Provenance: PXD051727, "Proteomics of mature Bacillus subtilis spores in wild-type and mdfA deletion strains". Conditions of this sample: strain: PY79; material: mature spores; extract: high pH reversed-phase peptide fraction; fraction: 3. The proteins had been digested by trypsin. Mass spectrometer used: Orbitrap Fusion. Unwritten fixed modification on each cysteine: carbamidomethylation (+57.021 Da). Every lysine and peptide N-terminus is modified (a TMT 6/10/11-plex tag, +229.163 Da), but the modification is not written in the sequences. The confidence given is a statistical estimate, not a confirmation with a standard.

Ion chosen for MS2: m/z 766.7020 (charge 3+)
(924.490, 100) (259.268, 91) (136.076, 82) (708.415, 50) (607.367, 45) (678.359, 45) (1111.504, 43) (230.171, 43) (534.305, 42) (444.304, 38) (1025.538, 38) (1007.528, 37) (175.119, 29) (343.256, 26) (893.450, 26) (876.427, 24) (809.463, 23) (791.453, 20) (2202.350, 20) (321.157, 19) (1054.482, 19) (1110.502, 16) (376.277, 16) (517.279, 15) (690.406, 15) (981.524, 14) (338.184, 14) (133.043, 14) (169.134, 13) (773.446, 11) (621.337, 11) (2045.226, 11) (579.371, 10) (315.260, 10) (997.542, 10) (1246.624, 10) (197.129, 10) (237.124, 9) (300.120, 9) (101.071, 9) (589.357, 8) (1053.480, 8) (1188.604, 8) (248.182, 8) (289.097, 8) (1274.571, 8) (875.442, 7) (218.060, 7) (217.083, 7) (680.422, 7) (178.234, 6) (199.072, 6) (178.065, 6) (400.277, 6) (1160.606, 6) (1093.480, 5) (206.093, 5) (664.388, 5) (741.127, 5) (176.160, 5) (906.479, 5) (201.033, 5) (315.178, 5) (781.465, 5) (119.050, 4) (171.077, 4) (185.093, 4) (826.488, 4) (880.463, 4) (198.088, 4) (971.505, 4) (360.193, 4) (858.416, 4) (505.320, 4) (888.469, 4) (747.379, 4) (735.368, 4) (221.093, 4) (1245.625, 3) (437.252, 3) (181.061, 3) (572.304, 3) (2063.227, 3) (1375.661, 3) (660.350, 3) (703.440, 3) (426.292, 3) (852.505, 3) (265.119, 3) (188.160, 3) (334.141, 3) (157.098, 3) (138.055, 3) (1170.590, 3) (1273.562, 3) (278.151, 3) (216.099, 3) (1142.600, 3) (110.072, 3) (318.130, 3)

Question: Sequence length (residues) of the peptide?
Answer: The peptide has 18 residues.

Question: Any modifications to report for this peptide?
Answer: No reportable modification.

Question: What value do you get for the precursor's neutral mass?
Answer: A neutral mass of 2297.084 Da follows from (m/z − 1.00728) × 3.

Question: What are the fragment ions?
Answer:
ion	m/z
y1 +R	175.119
y2 +Y	338.184
y3 +V	437.252
y4 +P	534.305
y5 +S	621.337
y6 +G	678.359
y8 +QS	893.450
y9 +C	1053.480
y10 +G	1110.502
y11 +Y	1273.562
b1 +L	343.256
b2 +T	444.304
b3 +Y	607.367
b4 +T	708.415
b5 +T	809.463
b6 +D	924.490
b7 +T	1025.538
b8 +Y	1188.604
b9 +G	1245.625
y2-NH3	321.157
y4-NH3	517.279
y6-H2O	660.350
y7-H2O	747.379
y8-H2O	875.442
y8-NH3	876.427
y10-NH3	1093.480
b2-H2O	426.292
b3-H2O	589.357
b4-H2O	690.406
b5-H2O	791.453
b6-H2O	906.479
b7-H2O	1007.528
b8-H2O	1170.590
a1	315.260
a3	579.371
a4	680.422
a5	781.465
a7	997.542
a8	1160.606
int(SP-CO)	157.098
int(PV-CO)	169.134
int(SP)	185.093
int(PV)	197.129
int(QS-H2O)	198.088
int(TD-H2O)	199.072
int(QS)	216.099
int(TD)	217.083
int(GC)	218.060
int(YG)	221.093
int(TY-CO)	237.124
int(TY)	265.119
int(CQ)	289.097
int(TTD-H2O)	300.120
int(TTD)	318.130
int(PVY)	360.193
Imm-Q	101.071
Imm-C(cam)	133.043
Imm-Y	136.076
whole tag	230.171

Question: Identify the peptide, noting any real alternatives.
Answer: LTYTTDTYGCQSGSPVYR (confidence 99%)

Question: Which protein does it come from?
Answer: Extracellular metalloprotease (mpr, P39790), residues 256 to 273.